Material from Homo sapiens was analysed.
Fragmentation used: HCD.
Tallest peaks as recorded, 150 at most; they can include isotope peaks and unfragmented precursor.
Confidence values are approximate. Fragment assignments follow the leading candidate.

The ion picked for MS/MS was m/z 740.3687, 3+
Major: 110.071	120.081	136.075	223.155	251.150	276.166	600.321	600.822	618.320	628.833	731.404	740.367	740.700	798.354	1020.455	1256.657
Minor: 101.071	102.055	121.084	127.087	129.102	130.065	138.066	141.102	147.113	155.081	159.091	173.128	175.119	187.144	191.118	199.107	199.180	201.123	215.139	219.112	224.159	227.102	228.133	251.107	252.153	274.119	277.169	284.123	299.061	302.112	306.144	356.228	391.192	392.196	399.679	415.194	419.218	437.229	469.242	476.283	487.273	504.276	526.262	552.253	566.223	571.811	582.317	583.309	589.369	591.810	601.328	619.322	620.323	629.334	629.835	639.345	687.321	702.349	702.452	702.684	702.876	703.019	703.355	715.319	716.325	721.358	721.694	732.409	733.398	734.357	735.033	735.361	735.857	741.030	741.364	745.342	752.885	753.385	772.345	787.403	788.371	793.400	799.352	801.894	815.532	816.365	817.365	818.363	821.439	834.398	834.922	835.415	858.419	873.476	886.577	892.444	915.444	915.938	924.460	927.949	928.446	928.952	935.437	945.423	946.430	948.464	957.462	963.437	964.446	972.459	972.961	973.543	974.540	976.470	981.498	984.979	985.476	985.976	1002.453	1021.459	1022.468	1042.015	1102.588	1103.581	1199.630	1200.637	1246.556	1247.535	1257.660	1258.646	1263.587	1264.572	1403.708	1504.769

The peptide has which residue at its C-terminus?
Asparagine (N).

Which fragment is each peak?
618.320	y5
973.543	y8 +KLN
487.273	y8++
1102.588	y9 +E
1199.630	y10 +P
600.321	y10++
1256.657	y11 +G
628.833	y11++
1504.769	y13 +TF
752.885	y13++
984.979	y16++ +WDY
251.150	b2 +HL
437.229	b3 +W
552.253	b4 +D
715.319	b5 +Y
816.365	b6 +T
963.437	b7 +F
1020.455	b8 +G
1246.556	b10 +PE
915.444	b15++
591.810	y10-NH3++
976.470	y16-NH3++
419.218	b3-H2O
798.354	b6-H2O
399.679	b6-H2O++
945.423	b7-H2O
1002.453	b8-H2O
735.857	b12-NH3++
957.462	b16-NH3++
223.155	a2
687.321	a5
788.371	a6
935.437	a7
734.357	precursor-H2O+++
740.367	precursor+++
127.087	int GP-CO
155.081	int GP
199.107	int PE-CO
227.102	int PE
228.133	int LN
274.119	int WD-CO
284.123	int GPE
302.112	int WD
306.144	int TFG
356.228	int KLN
415.194	int LWD
566.223	int WDYT
102.055	imm(E)
110.071	imm(H)
120.081	imm(F)
136.075	imm(Y)
159.091	imm(W)
121.084	imm(F) isotope
224.159	a2 isotope
252.153	b2 isotope
600.822	y10++ isotope
601.328	y10++ 2nd isotope
619.322	y5 isotope
620.323	y5 2nd isotope
629.334	y11++ isotope
629.835	y11++ 2nd isotope
716.325	b5 isotope
740.700	precursor+++ isotope
741.030	precursor+++ 2nd isotope
741.364	precursor+++ 3rd isotope
753.385	y13++ isotope
799.352	b6-H2O isotope
817.365	b6 isotope
818.363	b6 2nd isotope
915.938	b15++ isotope
946.430	b7-H2O isotope
964.446	b7 isotope
974.540	y8 isotope
985.476	y16++ isotope
985.976	y16++ 2nd isotope
1021.459	b8 isotope
1022.468	b8 2nd isotope
1200.637	y10 isotope
1257.660	y11 isotope

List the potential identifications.
HLWDYTFGPEKLNIDTRN - 0.98

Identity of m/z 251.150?
m/z 251.150 is b2: the first 2 residues (HL), charge 1+.